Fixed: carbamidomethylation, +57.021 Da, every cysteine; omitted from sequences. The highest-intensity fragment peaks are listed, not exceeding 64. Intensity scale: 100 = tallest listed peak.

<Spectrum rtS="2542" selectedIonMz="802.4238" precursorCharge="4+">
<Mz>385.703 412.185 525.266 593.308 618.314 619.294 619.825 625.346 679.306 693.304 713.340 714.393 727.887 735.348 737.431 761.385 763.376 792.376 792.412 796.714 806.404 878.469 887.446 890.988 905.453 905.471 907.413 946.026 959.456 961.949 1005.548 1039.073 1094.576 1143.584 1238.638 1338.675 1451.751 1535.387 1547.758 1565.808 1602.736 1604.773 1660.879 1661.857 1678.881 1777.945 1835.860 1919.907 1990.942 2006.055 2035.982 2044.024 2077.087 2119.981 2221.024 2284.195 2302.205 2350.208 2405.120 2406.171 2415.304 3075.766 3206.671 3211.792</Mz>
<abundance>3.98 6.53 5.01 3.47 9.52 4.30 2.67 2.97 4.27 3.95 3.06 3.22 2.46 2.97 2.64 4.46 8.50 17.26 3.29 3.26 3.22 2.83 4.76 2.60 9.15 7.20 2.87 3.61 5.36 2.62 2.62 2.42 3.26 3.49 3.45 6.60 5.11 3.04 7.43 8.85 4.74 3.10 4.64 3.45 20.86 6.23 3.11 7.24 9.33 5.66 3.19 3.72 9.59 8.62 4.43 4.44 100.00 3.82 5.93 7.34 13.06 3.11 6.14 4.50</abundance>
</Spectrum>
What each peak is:
- b6, 735.348
- b8-H2O, 887.446
- b8, 905.453
- b19-NH3²⁺, 1094.576
- y19-H2O, 2284.195
- y19, 2302.205
- parent, 3206.671
Matches:
1. EELYSIIGEKEM[+15.9949]ENVVLLVWANKQDLK (confidence 0.40)

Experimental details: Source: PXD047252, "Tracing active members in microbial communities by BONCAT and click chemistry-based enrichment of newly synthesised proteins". Organisms in this study: Saccharomyces cerevisiae and Escherichia coli str. K-12 substr. W3110. The study develops a workflow to enrich newly synthesised proteins labelled by BONCAT (azidohomoalanine) using click chemistry and streptavidin affinity capture for metaproteomics. It was tested on a mixture of AHA-labelled E. coli shifted from glucose to lactose and unlabelled yeast. It was then applied to a laboratory biogas reactor community shifted from glucose to ethanol. Recorded for this sample: extract: newly synthesised protein eluate (amino acid-blocked streptavidin beads). Digest: trypsin. The instrument in this experiment was Bruker Daltonics timsTOF series.